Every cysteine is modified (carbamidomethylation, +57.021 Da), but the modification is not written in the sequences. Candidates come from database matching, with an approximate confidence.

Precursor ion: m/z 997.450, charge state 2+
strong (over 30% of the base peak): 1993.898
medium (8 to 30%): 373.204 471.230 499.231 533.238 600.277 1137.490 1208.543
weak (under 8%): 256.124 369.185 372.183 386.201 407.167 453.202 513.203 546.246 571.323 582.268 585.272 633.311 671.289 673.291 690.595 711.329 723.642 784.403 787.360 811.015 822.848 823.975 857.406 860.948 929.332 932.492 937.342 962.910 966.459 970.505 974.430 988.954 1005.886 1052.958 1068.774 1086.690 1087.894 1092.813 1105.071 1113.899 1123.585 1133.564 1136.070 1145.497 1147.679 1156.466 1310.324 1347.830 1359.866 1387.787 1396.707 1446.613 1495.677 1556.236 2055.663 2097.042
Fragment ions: parent (1993.898); y(4) (533.238); b(6) (600.277); y(9) (1137.490); y(3) (373.204); b(5) (499.231); y(10) (1208.543); b(8) (857.406); parent-NH3 2+ (988.954); y(12) (1495.677); b(6)-H2O (582.268); b(3) (256.124)
Call: PSAGWTWAGDWFVCPEK
Assignment confidence: 90%
Modified residues: only the fixed ones; Elemental formula: C94H124N22O25S; Calculated monoisotopic mass: 1992.8829 Da; Intensity explained: 51%; Bond coverage: 7 of 16; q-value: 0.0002; Organism: Homo sapiens

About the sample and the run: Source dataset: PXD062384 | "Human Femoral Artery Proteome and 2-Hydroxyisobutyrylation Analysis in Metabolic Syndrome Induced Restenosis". Organism of origin: Homo sapiens. The digesting enzyme was trypsin. Acquisition instrument: timsTOF Pro. Processing: isotope clusters collapsed and converted to charge 1; other peaks left as measured.